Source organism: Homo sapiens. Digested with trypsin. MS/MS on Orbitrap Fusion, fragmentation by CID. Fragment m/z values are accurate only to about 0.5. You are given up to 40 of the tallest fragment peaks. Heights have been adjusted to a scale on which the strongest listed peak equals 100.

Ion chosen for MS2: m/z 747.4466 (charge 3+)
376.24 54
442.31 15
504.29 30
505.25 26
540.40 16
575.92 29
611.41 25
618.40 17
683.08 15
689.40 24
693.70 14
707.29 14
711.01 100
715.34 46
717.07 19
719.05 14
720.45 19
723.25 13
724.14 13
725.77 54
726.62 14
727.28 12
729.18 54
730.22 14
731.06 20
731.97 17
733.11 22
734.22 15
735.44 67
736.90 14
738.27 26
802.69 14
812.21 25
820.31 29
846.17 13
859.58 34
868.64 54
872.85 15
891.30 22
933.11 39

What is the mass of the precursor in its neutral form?
2239.318 Da, which is the difference m/z − 1.00728 multiplied by 3.

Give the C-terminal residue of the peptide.
Lysine (K).

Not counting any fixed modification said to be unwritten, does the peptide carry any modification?
Yes, this peptide carries a TMT 6/10/11-plex tag on the N-terminus, acetylation on K8 and a TMT 6/10/11-plex tag on K17.

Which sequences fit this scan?
[TMT6plex]-LVPVLSAK[Acetyl]AAQASDLEK[TMT6plex]
Posterior probability: 0.99
Runners-up: none found

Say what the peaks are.
y(1) at 376.24; b(2) at 442.31; b(8) 2+ at 540.40; b(9) 2+ at 575.92; b(10) 2+ at 611.41; y(3) at 618.40; b(12) 2+ at 711.01; b(14) 2+ at 812.21; y(5) at 820.31; b(15)-H2O 2+ at 859.58; b(15) 2+ at 868.64; b(16) 2+ at 933.11